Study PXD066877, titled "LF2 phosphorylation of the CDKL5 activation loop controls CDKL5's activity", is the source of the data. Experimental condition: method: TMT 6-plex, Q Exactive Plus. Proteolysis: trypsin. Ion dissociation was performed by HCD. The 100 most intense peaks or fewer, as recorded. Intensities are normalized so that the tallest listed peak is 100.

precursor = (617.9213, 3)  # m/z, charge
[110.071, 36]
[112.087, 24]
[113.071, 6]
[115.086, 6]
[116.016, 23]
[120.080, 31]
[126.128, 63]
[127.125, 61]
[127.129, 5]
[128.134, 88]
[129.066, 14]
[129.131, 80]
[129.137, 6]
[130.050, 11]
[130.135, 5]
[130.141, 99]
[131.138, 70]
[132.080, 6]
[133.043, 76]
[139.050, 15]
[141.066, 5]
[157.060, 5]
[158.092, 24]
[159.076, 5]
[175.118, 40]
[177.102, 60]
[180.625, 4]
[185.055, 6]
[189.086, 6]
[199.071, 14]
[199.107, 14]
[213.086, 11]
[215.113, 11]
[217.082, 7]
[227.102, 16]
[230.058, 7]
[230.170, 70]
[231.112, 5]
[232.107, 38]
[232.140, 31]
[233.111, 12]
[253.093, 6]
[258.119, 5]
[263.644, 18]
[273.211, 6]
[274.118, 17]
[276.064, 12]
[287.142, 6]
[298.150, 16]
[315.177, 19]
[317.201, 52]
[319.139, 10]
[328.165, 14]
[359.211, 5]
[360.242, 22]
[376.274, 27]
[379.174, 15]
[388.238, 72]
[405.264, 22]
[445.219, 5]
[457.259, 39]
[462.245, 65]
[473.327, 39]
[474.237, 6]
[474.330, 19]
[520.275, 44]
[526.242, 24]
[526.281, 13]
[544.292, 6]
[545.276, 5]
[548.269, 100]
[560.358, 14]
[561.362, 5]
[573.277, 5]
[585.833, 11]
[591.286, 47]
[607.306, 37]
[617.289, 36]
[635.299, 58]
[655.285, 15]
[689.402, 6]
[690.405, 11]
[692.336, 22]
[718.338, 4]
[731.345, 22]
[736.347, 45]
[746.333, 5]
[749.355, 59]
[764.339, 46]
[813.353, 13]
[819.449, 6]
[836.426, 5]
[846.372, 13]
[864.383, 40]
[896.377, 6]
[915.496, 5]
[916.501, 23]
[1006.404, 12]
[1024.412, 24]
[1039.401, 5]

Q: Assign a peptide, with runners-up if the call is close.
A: (tmt)-SAC(cam)SEC(cam)DGTEFM(ox)GR [near certain]

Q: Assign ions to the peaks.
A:
| m/z | ion |
|---|---|
| 548.269 | b3 |
| 130.141 | tag reporter |
| 128.134 | tag reporter |
| 129.131 | tag reporter |
| 133.043 | imm C(cam) |
| 388.238 | b2 |
| 131.138 | tag reporter |
| 230.170 | tag ion |
| 462.245 | y4-CH4SO |
| 126.128 | tag reporter |
| 127.125 | tag reporter |
| 749.355 | y7-CH4SO |
| 635.299 | b4 |
| 317.201 | b1 |
| 591.286 | y5-CH4SO |
| 764.339 | b5 |
| 736.347 | a5 |
| 520.275 | a3 |
| 864.383 | y8-CH4SO |
| 175.118 | y1 |
| 607.306 | a4 |
| 232.140 | y2 |
| 120.080 | imm F |
| 112.087 | imm R-NH3 |
| 526.242 | y4 |
| 158.092 | y1-NH3 |
| 1024.412 | y9-CH4SO |
| 360.242 | a2 |
| 692.336 | y6-CH4SO |
| 315.177 | y3-CH4SO |
| 655.285 | y5 |
| 379.174 | y3 |
| 813.353 | y7 |
| 215.113 | y2-NH3 |
| 319.139 | y5-H2O²⁺ |
| 129.137 | tag reporter |
| 127.129 | tag reporter |
| 746.333 | b5-H2O |
| 1039.401 | b7 |
| 130.135 | tag reporter |

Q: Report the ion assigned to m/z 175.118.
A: m/z 175.118 is labelled y1, which refers to the last residue (R), charge 1+.

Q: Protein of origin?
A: RRM domain-containing protein (CHLRE_09g392350v5, A0A2K3DDE6), residues 58 to 71.